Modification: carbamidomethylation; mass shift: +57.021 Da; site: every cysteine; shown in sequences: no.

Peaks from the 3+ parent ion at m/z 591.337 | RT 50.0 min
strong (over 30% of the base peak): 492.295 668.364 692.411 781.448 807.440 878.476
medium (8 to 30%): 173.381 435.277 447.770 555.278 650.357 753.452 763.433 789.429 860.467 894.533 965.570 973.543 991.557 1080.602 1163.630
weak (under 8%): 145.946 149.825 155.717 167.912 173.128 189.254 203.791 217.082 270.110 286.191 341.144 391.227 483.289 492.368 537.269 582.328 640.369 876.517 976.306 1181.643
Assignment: LPGGETILLADTVGFIR
Probability correct: 0.95
Theoretical neutral mass: 1770.9880 Da | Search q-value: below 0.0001 | Protein: GTPase HflX (hflX, A0A0D8FWB6) | Location: 245-261 | Measured neutral mass: 1770.989 Da
Fragment ions: 435.277 y3, 492.295 y4, 692.411 y6, 807.440 y7, 878.476 y8, 991.557 y9, 555.278 b6, 668.364 b7, 781.448 b8, 894.533 b9, 965.570 b10, 1080.602 b11, 1181.643 b12, 789.429 y7-H2O, 860.467 y8-H2O, 973.543 y9-H2O, 537.269 b6-H2O, 650.357 b7-H2O, 763.433 b8-H2O, 876.517 b9-H2O, 1163.630 b12-H2O, 640.369 a7, 753.452 a8, 217.082 int. DT, 341.144 int. PGGE

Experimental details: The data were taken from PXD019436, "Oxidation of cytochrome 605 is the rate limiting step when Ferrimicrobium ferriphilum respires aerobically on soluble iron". Sample species: Ferrimicrobium acidiphilum DSM 19497. Sample details: strain: DSM 19497; material: cells. The proteins underwent trypsin digestion. Spectra were recorded on Orbitrap Fusion using HCD fragmentation.